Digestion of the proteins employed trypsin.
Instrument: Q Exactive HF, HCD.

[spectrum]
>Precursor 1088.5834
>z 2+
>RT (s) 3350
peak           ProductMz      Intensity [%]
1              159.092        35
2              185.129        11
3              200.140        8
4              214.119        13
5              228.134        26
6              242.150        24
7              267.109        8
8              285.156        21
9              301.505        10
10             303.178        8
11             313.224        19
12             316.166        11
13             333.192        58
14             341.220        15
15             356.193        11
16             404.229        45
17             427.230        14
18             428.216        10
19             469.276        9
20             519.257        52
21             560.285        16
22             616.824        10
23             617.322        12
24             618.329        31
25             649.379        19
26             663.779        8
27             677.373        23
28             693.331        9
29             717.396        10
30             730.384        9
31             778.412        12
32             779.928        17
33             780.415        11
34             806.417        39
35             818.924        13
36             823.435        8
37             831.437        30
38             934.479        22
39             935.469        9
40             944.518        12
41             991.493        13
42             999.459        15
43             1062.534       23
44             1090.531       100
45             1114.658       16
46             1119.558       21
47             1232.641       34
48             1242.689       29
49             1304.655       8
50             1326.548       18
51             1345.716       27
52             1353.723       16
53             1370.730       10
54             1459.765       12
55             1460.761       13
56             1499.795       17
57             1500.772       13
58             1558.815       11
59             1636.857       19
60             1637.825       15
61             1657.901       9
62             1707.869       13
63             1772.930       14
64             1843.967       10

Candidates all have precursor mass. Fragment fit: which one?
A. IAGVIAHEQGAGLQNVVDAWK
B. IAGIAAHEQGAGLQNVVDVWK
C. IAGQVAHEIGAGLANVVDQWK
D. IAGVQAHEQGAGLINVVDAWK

D

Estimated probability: 0.99
Fragment annotation:
m/z 333.192: y2 +WK
m/z 404.229: y3 +A
m/z 519.257: y4 +D
m/z 618.329: y5 +V
m/z 717.396: y6 +V
m/z 831.437: y7 +N
m/z 944.518: y8 +I
m/z 1242.689: y12
m/z 1370.730: y13 +Q
m/z 1499.795: y14 +E
m/z 1636.857: y15 +H
m/z 818.924: y15 2+
m/z 1707.869: y16 +A
m/z 185.129: b2 +IA
m/z 242.150: b3 +G
m/z 341.220: b4 +V
m/z 469.276: b5 +Q
m/z 677.373: b7 +AH
m/z 806.417: b8 +E
m/z 934.479: b9 +Q
m/z 991.493: b10 +G
m/z 1062.534: b11 +A
m/z 1119.558: b12 +G
m/z 560.285: b12 2+
m/z 1232.641: b13 +L
m/z 616.824: b13 2+
m/z 1345.716: b14 +I
m/z 1459.765: b15 +N
m/z 730.384: b15 2+
m/z 1558.815: b16 +V
m/z 779.928: b16 2+
m/z 1657.901: b17 +V
m/z 1772.930: b18 +D
m/z 1843.967: b19 +A
m/z 316.166: y2-NH3
m/z 1353.723: y13-NH3
m/z 313.224: a4
m/z 649.379: a7
m/z 200.140: int. VQ-CO
m/z 214.119: int. NV
m/z 228.134: int. VQ
m/z 267.109: int. HE
m/z 285.156: int. GVQ
m/z 356.193: int. AGVQ
m/z 428.216: int. NVVD
m/z 159.092: W immonium
m/z 617.322: b13 2+ 13C
m/z 1460.761: b15 13C